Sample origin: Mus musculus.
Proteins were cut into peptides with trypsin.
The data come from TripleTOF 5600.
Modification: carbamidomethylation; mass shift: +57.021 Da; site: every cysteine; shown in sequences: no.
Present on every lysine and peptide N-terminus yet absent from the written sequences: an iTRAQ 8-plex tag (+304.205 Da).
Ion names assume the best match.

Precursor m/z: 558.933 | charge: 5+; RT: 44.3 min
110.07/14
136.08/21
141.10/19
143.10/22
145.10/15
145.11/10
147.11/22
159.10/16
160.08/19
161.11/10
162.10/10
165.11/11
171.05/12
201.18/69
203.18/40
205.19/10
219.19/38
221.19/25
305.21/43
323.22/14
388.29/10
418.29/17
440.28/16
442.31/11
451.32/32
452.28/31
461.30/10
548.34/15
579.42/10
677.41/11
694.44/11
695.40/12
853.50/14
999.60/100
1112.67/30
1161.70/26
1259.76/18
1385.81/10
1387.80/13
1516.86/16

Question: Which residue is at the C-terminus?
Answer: Lysine (K)

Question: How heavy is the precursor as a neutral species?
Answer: Applying (m/z − 1.00728) × 5 yields 2789.629 Da.

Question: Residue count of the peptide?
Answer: Residues: 12.

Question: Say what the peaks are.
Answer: 999.60 [b3], 305.21 [cleaved tag], 451.32 [y1], 452.28 [b1], 1112.67 [b4], 1161.70 [y4], 136.08 [immonium Y], 1259.76 [b5], 1516.86 [b7], 548.34 [b4-NH3++], 1387.80 [b6], 442.31 [y2++], 1385.81 [y6-H2O]

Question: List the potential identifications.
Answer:
* FKDIFQEIYDKK - firm, 99%

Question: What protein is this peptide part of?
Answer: Isocitrate dehydrogenase [NADP] cytoplasmic (Idh1, O88844), residues 223 to 234.

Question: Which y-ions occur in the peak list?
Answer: y1, y2 and y4.